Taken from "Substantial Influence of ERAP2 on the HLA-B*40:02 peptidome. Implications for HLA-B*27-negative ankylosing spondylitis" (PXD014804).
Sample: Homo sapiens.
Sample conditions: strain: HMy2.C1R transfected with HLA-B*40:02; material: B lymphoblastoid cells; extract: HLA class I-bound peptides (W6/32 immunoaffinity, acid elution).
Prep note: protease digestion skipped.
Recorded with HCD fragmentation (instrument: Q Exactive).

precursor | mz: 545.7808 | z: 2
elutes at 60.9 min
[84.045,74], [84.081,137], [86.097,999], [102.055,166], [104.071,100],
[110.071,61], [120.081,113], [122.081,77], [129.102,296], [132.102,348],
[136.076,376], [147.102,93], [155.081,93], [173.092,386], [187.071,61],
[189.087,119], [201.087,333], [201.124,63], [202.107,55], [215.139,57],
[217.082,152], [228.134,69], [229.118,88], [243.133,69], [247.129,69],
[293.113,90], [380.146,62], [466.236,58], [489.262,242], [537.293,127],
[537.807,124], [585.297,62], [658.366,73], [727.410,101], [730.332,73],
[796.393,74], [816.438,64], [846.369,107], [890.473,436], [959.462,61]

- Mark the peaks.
  132.102 [y1+ +L], 727.410 [y6+], 890.473 [y7+ +Y], 201.087 [b2+ +AE], 846.369 [b7+], 959.462 [b8+ +L], 173.092 [a2+], 228.134 [internal-NL], 293.113 [internal-EY], 84.045 [imm E-H2O], 86.097 [imm L/I], 102.055 [imm E], 136.076 [imm Y]

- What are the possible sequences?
  AEYDRPNLL
Conf.: 99%

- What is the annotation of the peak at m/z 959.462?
  m/z 959.462 is b8+: the first 8 residues (AEYDRPNL), charge 1+.

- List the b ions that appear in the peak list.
  b2, b7 and b8.